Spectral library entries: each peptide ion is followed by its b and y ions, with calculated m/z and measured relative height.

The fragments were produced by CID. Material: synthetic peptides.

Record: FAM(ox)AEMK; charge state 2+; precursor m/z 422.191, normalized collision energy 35
147.113 17 y1
219.113 36 b2
278.153 40 y2
313.138 17 y5^2+
348.656 33 y6^2+
366.148 12 b3
407.196 17 y3
437.185 4 b4
478.233 29 y4
566.228 32 b5
625.268 100 y5
696.305 56 y6
697.268 27 b6

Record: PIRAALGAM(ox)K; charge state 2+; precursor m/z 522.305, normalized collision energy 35
147.113 1 y1
211.144 4 b2
255.163 1 b5^2+
268.149 1 y5^2+
294.148 21 y2
311.705 2 b6^2+
339.186 2 y7^2+
340.216 3 b7^2+
365.185 6 y3
367.245 20 b3
375.735 21 b8^2+
417.237 14 y8^2+
422.207 27 y4
438.282 7 b4
449.252 25 b9^2+
473.779 9 y9^2+
509.319 27 b5
535.291 11 y5
606.328 5 y6
622.404 50 b6
677.365 19 y7
679.425 24 b7
750.462 100 b8
833.466 47 y8
897.497 68 b9
946.550 1 y9

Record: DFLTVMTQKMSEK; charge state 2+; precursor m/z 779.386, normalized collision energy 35
263.103 14 b2
276.155 3 y2
363.187 10 y3
376.187 9 b3
426.218 3 y7^2+
477.234 12 b4
491.738 5 y8^2+
494.228 14 y4
541.273 7 y9^2+
576.303 6 b5
591.797 37 y10^2+
598.296 4 b10^2+
622.323 15 y5
641.812 4 b11^2+
648.339 33 y11^2+
706.333 9 b12^2+
707.343 12 b6
721.873 38 y12^2+
808.391 4 b7
851.429 45 y7
936.450 5 b8
982.470 100 y8
1064.544 5 b9
1081.538 46 y9
1182.586 38 y10
1195.585 11 b10
1282.617 5 b11
1295.670 5 y11
1411.660 10 b12

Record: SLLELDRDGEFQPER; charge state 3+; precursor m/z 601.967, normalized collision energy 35
175.119 1 y1
201.111 10 y3^2+
201.123 10 b2
265.140 1 y4^2+
304.162 1 y2
314.207 7 b3
338.674 10 y5^2+
401.214 43 y3
403.196 2 y6^2+
414.235 3 b7^2+
431.706 8 y7^2+
443.250 7 b4
471.748 3 b8^2+
489.220 4 y8^2+
500.259 2 b9^2+
529.273 19 y4
556.334 9 b5
564.780 25 b10^2+
567.270 4 y9^2+
624.784 14 y10^2+
638.314 10 b11^2+
671.361 2 b6
676.341 18 y5
681.326 18 y11^2+
702.344 38 b12^2+
745.847 50 y12^2+
750.870 1 b13^2+
802.389 100 y13^2+
805.384 1 y6
815.391 3 b14^2+
827.462 2 b7
858.931 1 y14^2+
862.405 4 y7
942.489 7 b8
977.432 2 y8
999.511 1 b9
1128.553 9 b10
1133.533 1 y9
1248.560 1 y10
1275.622 1 b11
1403.680 1 b12